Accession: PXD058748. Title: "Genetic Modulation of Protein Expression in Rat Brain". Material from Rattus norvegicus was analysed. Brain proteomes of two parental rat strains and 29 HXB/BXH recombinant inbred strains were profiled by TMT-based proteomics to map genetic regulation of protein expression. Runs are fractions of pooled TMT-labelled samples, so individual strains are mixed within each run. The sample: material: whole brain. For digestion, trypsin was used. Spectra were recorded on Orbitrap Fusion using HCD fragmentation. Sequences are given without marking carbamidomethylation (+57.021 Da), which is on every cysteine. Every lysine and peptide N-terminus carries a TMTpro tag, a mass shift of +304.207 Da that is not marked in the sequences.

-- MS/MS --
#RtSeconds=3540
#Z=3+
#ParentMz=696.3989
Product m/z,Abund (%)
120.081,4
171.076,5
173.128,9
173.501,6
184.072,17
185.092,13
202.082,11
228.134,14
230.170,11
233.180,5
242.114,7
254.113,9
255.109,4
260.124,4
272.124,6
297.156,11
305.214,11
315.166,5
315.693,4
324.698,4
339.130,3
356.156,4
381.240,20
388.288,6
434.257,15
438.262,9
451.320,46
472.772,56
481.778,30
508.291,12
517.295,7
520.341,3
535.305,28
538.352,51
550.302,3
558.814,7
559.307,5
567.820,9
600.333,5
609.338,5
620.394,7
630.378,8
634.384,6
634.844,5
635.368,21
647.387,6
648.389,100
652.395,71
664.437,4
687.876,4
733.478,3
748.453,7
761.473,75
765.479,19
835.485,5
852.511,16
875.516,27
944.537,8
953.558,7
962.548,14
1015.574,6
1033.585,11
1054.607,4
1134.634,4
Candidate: ETLLNSATTSLNSK - 99%
Chemical formula: C77[13C]14H157N19[15N]4O31
Calculated mass: 2086.1767 Da
Precursor mass error: -0.9 ppm
Matched intensity: 70%
Protein match: T-complex protein 1 subunit delta (Cct4, Q7TPB1)
Location: 161-174
Neutral mass: 2086.175 Da
Order not fixed by the main ion series: none
Fragment matches: y1 (451.320) | y2 (538.352) | y3 (652.395) | y4 (765.479) | y5 (852.511) | y6 (953.558) | y7 (1054.607) | b1 (434.257) | b2 (535.305) | b3 (648.389) | b4 (761.473) | b5 (875.516) | b6 (962.548) | b7 (1033.585) | b8 (1134.634) | y2-H2O (520.341) | y3-H2O (634.384) | y3-NH3 (635.368) | y4-NH3 (748.453) | y5-NH3 (835.485) | b2-H2O (517.295) | b3-H2O (630.378) | b6-H2O (944.537) | b7-H2O (1015.574) | a3 (620.394) | a4 (733.478) | NS-H2O internal (184.072) | NS internal (202.082) | LN internal (228.134) | SAT-H2O internal (242.114) | SAT internal (260.124) | LNS-H2O internal (297.156) | LNS internal (315.166) | whole tag (305.214)